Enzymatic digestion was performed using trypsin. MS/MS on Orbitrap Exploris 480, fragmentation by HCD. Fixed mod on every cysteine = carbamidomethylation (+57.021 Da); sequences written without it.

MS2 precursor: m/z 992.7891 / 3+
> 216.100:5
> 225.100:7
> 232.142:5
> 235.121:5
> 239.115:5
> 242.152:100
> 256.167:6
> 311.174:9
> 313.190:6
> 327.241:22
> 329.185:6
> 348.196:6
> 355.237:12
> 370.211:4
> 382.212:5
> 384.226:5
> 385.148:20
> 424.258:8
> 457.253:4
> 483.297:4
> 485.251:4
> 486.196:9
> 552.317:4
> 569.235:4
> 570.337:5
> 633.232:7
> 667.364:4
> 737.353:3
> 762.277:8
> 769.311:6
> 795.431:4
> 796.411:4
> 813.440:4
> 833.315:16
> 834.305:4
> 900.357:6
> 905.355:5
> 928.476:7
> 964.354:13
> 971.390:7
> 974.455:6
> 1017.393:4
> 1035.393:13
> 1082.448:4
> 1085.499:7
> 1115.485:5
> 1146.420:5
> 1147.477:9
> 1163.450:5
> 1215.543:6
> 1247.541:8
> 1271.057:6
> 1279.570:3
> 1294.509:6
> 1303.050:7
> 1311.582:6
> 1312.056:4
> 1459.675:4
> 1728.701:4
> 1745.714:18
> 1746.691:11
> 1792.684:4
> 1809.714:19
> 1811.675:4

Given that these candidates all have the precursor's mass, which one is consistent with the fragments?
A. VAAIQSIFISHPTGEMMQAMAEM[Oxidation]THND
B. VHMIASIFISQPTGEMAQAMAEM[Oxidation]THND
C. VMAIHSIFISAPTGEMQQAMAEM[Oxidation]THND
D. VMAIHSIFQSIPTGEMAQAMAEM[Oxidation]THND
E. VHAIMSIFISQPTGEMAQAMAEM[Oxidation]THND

A fits best.

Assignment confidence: confident
Assigned peaks:
216.100  internal QS
225.100  internal SH
235.121  internal HP
239.115  internal TH
242.152  b3
256.167  internal AAI
311.174  internal IQS-H2O
313.190  internal AIQ
327.241  a4
329.185  internal IQS
348.196  internal SIF
355.237  b4
384.226  internal AAIQ
385.148  y3
483.297  b5
485.251  internal FISH
486.196  y4
552.317  b6-H2O
569.235  y5-CH4SO
570.337  b6
633.232  y5
762.277  y6
769.311  y7-CH4SO
833.315  y7
900.357  y8-CH4SO
905.355  y16^2+
964.354  y8
971.390  y9-CH4SO
1017.393  y18^2+
1035.393  y9
1115.485  y20-CH4SO^2+
1146.420  y10-NH3
1147.477  y20^2+
1163.450  y10
1215.543  y22-CH4SO^2+
1247.541  y22^2+
1279.570  y23-CH4SO^2+
1294.509  y11
1303.050  y23-NH3^2+
1311.582  y23^2+
1745.714  y16-CH4SO
1792.684  y16-NH3
1809.714  y16